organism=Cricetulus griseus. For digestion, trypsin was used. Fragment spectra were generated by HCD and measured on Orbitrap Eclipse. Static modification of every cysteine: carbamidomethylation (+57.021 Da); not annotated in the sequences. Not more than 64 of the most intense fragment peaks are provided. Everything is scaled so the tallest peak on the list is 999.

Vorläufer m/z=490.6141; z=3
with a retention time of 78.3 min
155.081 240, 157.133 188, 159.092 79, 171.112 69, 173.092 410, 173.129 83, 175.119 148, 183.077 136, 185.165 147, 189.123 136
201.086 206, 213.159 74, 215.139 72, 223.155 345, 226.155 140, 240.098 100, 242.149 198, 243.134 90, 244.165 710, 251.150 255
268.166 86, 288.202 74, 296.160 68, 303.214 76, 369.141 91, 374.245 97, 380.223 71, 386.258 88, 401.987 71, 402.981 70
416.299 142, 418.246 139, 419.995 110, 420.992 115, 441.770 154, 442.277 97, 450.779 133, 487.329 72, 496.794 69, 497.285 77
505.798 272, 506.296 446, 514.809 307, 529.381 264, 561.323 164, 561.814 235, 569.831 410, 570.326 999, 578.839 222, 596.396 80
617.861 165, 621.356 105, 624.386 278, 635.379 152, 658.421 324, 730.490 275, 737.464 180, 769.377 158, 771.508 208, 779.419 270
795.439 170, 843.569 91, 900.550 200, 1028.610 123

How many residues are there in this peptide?
Residue count: 12.

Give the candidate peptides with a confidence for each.
1. EALQQELELLRK (0.99)

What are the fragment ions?
a2 at 173.092, b2-H2O at 183.077, b2 at 201.086, internal EL-CO at 215.139, internal LQ at 242.149, internal EL at 243.134, b3-H2O at 296.160, y2 at 303.214, y6^2 at 386.258, y3 at 416.299, y7-H2O^2 at 441.770, y7^2 at 450.779, y8-H2O^2 at 505.798, y8-NH3^2 at 506.296, y8^2 at 514.809, y4 at 529.381, y9-H2O^2 at 569.831, y9-NH3^2 at 570.326, y9^2 at 578.839, y10^2 at 635.379, y5 at 658.421, y6 at 771.508, y7 at 900.550, y8 at 1028.610

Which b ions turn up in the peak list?
b2.

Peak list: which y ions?
y2, y3, y4, y5, y6, y7, y8, y9 and y10.

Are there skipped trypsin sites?
Count: 1. Location: after R11.

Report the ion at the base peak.
m/z 570.326 = y9-NH3^2; the last 9 residues (QQELELLRK), charge 2+ after loss of ammonia.